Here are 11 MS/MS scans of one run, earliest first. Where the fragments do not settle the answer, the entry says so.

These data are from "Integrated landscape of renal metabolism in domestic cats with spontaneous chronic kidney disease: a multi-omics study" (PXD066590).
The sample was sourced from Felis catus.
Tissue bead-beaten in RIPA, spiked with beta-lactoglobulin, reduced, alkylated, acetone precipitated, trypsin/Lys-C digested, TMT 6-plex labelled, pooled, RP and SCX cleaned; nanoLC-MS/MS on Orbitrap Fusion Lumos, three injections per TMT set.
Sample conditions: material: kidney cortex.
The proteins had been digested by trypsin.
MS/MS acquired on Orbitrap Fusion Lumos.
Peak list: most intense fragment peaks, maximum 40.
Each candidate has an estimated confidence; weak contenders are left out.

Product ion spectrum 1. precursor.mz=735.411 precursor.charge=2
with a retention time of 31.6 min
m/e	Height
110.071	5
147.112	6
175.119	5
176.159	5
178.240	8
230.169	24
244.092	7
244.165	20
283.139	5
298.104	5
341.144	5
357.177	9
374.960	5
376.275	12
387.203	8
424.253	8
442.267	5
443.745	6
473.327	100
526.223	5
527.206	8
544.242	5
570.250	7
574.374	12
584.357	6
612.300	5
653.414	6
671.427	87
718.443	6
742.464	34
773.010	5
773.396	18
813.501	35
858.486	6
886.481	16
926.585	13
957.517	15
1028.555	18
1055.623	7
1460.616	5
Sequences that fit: no reliable match

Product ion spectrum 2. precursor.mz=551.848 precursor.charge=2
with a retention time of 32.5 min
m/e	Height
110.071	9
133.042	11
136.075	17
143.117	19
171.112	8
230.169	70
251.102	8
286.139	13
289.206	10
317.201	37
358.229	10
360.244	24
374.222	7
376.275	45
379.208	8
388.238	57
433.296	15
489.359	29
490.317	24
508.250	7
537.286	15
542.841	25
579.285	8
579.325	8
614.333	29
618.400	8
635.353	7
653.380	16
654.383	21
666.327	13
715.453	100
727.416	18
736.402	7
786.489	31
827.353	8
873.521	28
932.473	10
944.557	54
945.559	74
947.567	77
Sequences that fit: unknown

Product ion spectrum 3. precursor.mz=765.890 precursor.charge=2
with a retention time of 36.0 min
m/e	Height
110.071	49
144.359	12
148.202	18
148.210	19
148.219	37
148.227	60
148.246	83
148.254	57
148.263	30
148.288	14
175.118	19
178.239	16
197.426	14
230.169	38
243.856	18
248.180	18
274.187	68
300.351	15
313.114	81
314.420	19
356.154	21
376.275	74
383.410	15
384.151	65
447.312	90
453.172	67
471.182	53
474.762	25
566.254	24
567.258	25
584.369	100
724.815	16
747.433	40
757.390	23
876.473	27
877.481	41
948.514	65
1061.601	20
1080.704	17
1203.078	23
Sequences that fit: none found

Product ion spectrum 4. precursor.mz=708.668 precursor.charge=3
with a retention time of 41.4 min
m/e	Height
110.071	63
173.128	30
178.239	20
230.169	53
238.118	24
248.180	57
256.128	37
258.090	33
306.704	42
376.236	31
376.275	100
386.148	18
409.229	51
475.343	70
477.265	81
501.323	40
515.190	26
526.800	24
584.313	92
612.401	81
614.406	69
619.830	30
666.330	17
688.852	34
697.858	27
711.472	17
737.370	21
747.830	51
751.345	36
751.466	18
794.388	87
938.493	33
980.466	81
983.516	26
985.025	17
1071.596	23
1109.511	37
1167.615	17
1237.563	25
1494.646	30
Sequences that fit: unknown

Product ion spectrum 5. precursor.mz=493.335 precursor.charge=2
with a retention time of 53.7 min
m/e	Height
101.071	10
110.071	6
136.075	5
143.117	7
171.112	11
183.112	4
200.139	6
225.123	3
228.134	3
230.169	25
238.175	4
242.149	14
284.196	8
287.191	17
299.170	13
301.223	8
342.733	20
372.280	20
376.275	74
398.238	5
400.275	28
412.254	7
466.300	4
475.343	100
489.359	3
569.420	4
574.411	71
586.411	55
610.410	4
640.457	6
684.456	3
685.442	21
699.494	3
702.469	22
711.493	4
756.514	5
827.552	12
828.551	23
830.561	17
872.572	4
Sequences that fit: no reliable match

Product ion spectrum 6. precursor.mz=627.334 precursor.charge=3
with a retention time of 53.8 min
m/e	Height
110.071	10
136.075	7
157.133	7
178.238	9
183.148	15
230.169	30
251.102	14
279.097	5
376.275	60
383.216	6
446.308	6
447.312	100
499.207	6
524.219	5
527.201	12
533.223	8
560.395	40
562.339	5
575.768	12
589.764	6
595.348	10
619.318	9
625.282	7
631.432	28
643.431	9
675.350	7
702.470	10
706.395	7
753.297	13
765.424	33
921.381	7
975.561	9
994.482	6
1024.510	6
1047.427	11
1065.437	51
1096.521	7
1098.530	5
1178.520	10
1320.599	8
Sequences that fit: unidentified

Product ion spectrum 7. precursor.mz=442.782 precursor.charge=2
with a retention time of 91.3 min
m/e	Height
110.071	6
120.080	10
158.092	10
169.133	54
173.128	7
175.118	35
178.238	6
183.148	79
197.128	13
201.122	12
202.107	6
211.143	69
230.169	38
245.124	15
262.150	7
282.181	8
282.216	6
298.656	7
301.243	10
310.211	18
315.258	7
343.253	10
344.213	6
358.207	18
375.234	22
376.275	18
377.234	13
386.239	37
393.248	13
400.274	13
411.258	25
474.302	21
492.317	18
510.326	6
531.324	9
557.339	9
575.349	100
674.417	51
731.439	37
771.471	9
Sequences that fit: none found

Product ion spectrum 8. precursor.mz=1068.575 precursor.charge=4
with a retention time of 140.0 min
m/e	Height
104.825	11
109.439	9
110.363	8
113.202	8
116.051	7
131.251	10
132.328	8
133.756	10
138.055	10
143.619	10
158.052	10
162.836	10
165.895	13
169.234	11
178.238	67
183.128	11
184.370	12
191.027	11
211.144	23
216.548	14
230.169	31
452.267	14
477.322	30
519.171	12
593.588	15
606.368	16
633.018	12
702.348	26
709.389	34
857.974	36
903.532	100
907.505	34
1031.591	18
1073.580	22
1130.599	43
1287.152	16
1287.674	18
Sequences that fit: unidentified

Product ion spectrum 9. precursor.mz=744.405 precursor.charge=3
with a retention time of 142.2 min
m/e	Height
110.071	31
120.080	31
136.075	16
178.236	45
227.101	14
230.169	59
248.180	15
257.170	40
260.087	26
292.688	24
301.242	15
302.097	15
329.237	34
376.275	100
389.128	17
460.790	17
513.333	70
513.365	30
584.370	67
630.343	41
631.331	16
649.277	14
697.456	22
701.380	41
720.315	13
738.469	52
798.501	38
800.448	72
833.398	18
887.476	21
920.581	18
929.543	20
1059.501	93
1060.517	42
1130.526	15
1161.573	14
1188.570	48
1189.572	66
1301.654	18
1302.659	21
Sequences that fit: unassigned
Several fragments fit a peptide of similar m/z: (+229.16)-VWDAVSGDELMTLAHK(+229.16), charge 3, m/z 744.07; its peaks: y1 = 376.275, y2 = 513.333, y3 = 584.370, b3 = 630.343, y4 = 697.456, b4 = 701.380, y5 = 798.501, b5 = 800.448, b6 = 887.476, y6 = 929.543, b9 = 1188.570, b10 = 1301.654

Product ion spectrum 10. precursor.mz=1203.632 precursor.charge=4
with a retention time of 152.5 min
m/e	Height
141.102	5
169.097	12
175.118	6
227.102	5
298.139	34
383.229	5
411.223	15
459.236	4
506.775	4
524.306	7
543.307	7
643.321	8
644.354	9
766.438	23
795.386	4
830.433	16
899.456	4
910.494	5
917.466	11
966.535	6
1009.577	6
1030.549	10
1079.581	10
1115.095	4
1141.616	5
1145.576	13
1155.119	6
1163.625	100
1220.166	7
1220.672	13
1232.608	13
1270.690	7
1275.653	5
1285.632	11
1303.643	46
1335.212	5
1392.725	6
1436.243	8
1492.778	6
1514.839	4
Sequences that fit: no confident match

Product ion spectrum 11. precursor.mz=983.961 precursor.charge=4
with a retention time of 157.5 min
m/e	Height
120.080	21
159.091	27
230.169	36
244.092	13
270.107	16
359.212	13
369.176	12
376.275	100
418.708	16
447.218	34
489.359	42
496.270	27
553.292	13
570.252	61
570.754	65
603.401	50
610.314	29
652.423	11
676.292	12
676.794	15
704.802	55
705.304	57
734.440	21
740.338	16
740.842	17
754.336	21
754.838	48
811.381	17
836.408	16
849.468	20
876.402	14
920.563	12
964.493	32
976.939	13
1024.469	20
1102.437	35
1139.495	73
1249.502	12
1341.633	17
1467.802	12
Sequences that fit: none found